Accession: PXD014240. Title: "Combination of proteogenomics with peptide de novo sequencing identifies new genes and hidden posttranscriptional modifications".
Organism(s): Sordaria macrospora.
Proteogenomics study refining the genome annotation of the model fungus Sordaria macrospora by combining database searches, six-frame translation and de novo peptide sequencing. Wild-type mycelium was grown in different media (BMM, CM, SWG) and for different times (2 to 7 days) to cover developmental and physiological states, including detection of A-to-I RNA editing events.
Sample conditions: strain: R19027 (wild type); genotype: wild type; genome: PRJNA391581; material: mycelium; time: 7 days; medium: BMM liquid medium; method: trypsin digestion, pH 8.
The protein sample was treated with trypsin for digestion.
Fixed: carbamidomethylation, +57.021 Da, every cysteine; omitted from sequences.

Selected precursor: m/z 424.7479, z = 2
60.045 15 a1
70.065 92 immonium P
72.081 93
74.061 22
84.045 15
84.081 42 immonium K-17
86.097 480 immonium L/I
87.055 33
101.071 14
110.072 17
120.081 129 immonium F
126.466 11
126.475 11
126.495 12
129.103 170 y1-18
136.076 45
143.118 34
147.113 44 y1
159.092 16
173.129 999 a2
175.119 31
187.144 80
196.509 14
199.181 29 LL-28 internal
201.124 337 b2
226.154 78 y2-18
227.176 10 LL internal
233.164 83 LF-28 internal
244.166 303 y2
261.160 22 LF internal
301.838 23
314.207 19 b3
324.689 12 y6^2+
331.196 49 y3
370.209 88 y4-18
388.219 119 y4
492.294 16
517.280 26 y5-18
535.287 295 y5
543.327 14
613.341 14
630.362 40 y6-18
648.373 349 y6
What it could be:
- SLLFGSPK | 0.99
Modified residues: none; Calculated mass: 847.4804 Da; Mass error: +1.1 ppm; Backbone bonds with an ion: 6 of 7; Protein: S-(Hydroxymethyl)glutathione dehydrogenase (SMACR_00118, A0A8S8ZQR7); Taxon: Sordaria macrospora; Specificity: one end was not made by the enzyme